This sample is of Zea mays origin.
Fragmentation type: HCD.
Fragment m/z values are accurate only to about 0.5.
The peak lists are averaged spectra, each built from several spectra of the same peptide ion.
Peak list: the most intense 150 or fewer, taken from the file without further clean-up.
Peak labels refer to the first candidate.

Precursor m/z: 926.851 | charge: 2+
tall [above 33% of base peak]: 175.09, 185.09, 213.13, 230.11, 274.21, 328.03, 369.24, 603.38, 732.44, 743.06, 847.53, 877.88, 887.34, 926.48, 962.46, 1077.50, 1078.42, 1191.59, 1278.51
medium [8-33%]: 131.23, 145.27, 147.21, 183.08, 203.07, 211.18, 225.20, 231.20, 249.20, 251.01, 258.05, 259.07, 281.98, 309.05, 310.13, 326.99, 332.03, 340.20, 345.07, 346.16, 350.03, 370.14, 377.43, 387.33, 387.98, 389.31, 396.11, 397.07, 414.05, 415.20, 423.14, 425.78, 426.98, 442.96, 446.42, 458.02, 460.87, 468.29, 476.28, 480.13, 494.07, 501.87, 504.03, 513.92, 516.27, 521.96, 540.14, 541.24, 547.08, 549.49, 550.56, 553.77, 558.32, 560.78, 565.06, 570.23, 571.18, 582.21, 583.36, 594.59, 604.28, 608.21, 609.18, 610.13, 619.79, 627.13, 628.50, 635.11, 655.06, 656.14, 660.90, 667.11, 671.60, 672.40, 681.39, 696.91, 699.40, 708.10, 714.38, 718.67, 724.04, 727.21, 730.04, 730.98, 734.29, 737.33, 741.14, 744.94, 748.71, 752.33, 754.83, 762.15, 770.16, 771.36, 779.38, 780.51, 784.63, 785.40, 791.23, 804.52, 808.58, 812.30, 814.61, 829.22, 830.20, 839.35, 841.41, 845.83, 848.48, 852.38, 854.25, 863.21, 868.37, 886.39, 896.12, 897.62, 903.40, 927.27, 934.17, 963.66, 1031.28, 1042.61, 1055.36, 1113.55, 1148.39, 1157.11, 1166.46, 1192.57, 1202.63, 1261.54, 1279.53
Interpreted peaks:
- y_1 +R, 175.09
- y_2 +V, 274.21
- y_3 +L, 387.33
- y_4 +E, 516.27
- y_5 +S, 603.38
- y_6 +E, 732.44
- y_7 +D, 847.53
- y_8 +D, 962.46
- y_9 +D, 1077.50
- y_10 +N, 1191.59
- y_11 +S, 1278.51
- b_2 +DN, 230.11
- b_3 +D, 345.07
- y_3-H2O, 369.24
- y_6-H2O, 714.38
- y_11-NH3, 1261.54
- b_2-NH3, 213.13
- b_3-NH3, 328.03
- y_5 13C, 604.28
- y_7 13C, 848.48
- y_9 13C, 1078.42
- y_10 13C, 1192.57
- y_11 13C, 1279.53
What it could be:
#1 DNDDDSNDDDESELVR 99%
Formula: C69H105N21O39 | Monoisotopic mass: 1851.6879 Da